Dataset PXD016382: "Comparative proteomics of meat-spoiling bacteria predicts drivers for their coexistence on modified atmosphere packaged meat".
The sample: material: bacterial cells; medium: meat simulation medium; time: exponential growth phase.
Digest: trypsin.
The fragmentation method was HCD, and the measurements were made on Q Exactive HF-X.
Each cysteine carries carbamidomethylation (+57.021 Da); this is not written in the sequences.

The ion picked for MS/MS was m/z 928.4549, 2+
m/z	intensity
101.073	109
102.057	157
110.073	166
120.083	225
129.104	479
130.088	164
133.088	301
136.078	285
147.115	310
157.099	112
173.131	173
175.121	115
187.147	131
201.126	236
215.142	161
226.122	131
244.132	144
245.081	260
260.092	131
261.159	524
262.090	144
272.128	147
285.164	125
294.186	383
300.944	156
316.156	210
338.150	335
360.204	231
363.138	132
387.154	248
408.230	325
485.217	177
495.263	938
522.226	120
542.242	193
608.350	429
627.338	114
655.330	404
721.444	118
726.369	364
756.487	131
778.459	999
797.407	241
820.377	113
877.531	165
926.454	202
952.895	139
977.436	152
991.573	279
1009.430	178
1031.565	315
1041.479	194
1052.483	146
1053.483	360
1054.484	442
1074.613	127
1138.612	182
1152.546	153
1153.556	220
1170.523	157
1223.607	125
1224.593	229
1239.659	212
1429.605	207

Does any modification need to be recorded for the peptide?
Yes. Mods: oxidation on M8.

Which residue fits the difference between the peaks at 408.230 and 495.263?
With a residue mass of 87.032, serine (S) matches the gap of 87.033.

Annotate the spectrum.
[(147.115, "y1"), (261.159, "y2"), (408.230, "y3"), (495.263, "y4"), (608.350, "y5"), (721.444, "y6"), (778.459, "y7"), (877.531, "y8"), (991.573, "y9"), (1138.612, "y10"), (1239.659, "y11"), (245.081, "b2"), (129.104, "y1-H2O"), (130.088, "y1-NH3"), (244.132, "y2-NH3"), (1074.613, "y10-CH4SO"), (797.407, "y15-H2O++"), (260.092, "int SGD"), (363.138, "int TM(ox)N"), (102.057, "immonium E"), (120.083, "immonium F")]

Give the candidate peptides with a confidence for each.
DESGDLTM(ox)NVGLLSFNK
How sure: high, 99%
Not ruled out: none found